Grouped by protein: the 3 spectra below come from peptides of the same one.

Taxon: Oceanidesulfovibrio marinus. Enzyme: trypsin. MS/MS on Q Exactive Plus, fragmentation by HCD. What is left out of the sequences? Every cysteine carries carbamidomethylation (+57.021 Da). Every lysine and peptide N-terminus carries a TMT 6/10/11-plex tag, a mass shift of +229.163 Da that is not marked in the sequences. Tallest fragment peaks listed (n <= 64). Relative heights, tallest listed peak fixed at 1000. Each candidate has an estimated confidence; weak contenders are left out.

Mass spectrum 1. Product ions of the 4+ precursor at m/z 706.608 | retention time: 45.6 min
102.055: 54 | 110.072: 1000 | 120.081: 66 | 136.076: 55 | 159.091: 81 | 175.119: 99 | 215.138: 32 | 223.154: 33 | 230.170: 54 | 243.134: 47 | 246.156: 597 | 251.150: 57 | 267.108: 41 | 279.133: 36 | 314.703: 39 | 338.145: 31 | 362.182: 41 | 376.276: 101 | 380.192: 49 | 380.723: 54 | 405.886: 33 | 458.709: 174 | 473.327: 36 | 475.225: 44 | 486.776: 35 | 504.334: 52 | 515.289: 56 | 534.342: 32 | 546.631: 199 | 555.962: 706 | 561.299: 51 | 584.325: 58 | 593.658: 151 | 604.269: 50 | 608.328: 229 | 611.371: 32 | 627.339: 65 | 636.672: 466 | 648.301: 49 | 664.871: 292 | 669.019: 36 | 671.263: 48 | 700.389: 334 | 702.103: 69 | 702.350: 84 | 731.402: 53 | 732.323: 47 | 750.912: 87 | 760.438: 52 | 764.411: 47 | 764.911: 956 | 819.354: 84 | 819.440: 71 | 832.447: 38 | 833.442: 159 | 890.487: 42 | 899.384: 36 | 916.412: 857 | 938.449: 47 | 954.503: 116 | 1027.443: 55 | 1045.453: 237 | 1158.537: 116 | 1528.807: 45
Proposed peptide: RIEALCGWLAEHLEPSQENDAR (99%)
Assignments: 175.12: y1; 246.16: y2; 475.23: y4; 604.27: y5; 732.32: y6; 819.35: y7; 916.41: y8; 458.71: y8²⁺; 1045.45: y9; 1158.54: y10; 648.30: y11²⁺; 314.70: b3²⁺; 486.78: b6²⁺; 515.29: b7²⁺; 608.33: b8²⁺; 664.87: b9²⁺; 700.39: b10²⁺; 1528.81: b11; 764.91: b11²⁺; 833.44: b12²⁺; 555.96: b12³⁺; 593.66: b13³⁺; 954.50: b14²⁺; 636.67: b14³⁺; 669.02: b15³⁺; 899.38: y8-NH3; 1027.44: y9-H2O; 611.37: b3-NH3; 702.10: prec-H2O⁴⁺; 702.35: prec-NH3⁴⁺; 215.14: IE-CO internal; 223.15: HL-CO internal; 243.13: IE internal; 251.15: HL internal; 267.11: EH internal; 338.15: AEH internal; 362.18: EHL-H2O internal; 380.19: EHL internal; 671.26: PSQEND internal; 102.06: Imm-E; 110.07: Imm-H; 159.09: Imm-W; 230.17: tag ion

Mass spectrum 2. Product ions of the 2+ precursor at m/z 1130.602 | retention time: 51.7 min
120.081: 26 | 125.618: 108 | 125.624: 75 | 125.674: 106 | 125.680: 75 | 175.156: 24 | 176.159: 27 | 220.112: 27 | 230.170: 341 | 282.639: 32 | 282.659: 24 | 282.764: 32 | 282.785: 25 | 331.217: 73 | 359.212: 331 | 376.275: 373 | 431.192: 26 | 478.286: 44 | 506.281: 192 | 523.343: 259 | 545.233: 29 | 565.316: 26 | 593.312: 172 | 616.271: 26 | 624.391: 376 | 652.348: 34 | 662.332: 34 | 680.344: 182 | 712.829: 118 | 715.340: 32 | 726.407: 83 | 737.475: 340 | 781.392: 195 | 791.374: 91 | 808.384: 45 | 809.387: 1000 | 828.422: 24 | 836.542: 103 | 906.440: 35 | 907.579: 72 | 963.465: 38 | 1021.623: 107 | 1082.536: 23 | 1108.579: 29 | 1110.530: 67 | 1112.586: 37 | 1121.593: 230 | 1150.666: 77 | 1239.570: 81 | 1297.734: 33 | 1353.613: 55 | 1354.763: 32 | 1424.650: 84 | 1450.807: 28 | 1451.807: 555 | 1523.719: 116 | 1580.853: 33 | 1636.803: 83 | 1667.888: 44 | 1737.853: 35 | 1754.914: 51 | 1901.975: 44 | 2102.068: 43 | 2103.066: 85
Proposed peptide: EFSSEPGFENAVLTFK (99%)
Assignments: 376.28: y1; 523.34: y2; 624.39: y3; 737.48: y4; 836.54: y5; 907.58: y6; 1021.62: y7; 1150.67: y8; 1297.73: y9; 1354.76: y10; 1451.81: y11; 726.41: y11²⁺; 1580.85: y12; 1667.89: y13; 1754.91: y14; 1901.98: y15; 359.21: b1; 506.28: b2; 593.31: b3; 680.34: b4; 809.39: b5; 906.44: b6; 963.47: b7; 1110.53: b8; 1239.57: b9; 1353.61: b10; 1424.65: b11; 1523.72: b12; 1636.80: b13; 1737.85: b14; 662.33: b4-H2O; 791.37: b5-H2O; 331.22: a1; 478.29: a2; 565.32: a3; 652.35: a4; 781.39: a5; 1082.54: a8; 1121.59: prec-H2O²⁺; 431.19: EPGF internal; 545.23: PGFEN internal; 616.27: PGFENA internal; 120.08: Imm-F; 230.17: tag ion

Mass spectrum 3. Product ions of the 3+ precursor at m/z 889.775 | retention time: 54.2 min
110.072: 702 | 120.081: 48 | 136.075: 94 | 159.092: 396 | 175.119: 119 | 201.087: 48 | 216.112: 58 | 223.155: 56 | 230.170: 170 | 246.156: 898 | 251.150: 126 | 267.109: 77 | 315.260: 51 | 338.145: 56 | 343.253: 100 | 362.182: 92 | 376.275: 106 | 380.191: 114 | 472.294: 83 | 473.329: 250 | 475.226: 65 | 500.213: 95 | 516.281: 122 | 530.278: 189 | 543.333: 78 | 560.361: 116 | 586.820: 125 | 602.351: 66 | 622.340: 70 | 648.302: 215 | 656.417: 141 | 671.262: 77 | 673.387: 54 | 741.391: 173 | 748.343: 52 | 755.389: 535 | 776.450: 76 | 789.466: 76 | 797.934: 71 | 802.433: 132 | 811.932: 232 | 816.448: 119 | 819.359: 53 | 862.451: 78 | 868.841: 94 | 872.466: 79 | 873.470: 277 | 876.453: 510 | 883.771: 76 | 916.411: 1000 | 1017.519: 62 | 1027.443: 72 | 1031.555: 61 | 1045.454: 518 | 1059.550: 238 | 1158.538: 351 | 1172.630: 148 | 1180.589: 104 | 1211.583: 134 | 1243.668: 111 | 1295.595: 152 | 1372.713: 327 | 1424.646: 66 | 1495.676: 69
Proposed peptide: IEALCGWLAEHLEPSQENDAR (99%)
Assignments: 175.12: y1; 246.16: y2; 475.23: y4; 819.36: y7; 916.41: y8; 1045.45: y9; 1158.54: y10; 1295.60: y11; 648.30: y11²⁺; 1424.65: y12; 1495.68: y13; 748.34: y13²⁺; 343.25: b1; 472.29: b2; 543.33: b3; 656.42: b4; 816.45: b5; 873.47: b6; 1059.55: b7; 1172.63: b8; 1243.67: b9; 1372.71: b10; 755.39: b11²⁺; 811.93: b12²⁺; 876.45: b13²⁺; 1211.58: b19²⁺; 1027.44: y9-H2O; 315.26: a1; 1031.56: a7; 883.77: prec-H2O³⁺; 201.09: EA internal; 223.16: HL-CO internal; 251.15: HL internal; 267.11: EH internal; 338.15: AEH internal; 362.18: EHL-H2O internal; 380.19: EHL internal; 671.26: PSQEND internal; 110.07: Imm-H; 159.09: Imm-W; 230.17: tag ion

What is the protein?
Glycine--tRNA ligase beta subunit (glyS, A0A6M4X901).

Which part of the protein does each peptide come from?
RIEALCGWLAEHLEPSQENDAR (364-385), IEALCGWLAEHLEPSQENDAR (365-385), EFSSEPGFENAVLTFK (570-585).

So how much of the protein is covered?
The sequence coverage is 38 of 693 residues, equal to 5%.